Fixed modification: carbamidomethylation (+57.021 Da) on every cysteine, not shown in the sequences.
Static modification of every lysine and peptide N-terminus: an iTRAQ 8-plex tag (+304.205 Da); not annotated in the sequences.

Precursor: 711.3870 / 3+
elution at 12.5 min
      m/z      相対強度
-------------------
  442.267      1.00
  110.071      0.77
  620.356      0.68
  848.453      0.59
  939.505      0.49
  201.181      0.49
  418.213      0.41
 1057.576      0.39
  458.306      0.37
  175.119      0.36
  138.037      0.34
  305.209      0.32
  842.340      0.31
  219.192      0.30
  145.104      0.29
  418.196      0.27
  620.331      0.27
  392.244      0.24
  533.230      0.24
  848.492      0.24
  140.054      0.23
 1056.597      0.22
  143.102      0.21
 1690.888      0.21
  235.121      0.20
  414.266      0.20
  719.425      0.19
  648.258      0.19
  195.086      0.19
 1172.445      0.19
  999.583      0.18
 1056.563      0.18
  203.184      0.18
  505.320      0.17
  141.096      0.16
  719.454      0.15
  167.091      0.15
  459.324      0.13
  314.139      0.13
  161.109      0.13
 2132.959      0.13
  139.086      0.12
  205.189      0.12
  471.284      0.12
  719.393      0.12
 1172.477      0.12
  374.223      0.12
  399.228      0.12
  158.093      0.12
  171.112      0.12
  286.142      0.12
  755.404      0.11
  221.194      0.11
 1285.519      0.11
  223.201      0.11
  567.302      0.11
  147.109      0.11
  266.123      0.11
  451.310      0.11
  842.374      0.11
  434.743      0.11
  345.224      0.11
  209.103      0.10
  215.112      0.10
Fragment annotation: imm H = 110.07; y1-NH3 = 158.09; y1 = 175.12; int(AHG) = 266.12; whole tag = 305.21; y3 = 345.22; y8-NH3^2 = 399.23; b5^2 = 434.74; b1 = 442.27; y4 = 458.31; b8^2 = 567.30; b4 = 755.40; b6 = 939.51; y11 = 1056.56; y17 = 1690.89
Putative peptide: HPSELAHGANAGLDIAVR
Confidence in the match: 0.99
Calculated monoisotopic mass: 2131.1441 Da
Explained intensity: 30%
Cleavages seen: 9 of 17
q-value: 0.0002
Precursor neutral mass: 2131.139 Da
Residues the ladder does not order: P2-E4, A9-D14, A16-V17

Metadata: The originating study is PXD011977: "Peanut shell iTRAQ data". This sample is of Arachis hypogaea origin. Recorded for this sample: run type: fraction series; material: shell; extract: high-pH reversed-phase peptide fraction; itraq channels: mixed treatment conditions. Digestion protease: trypsin. Instrument for these spectra: TripleTOF 5600.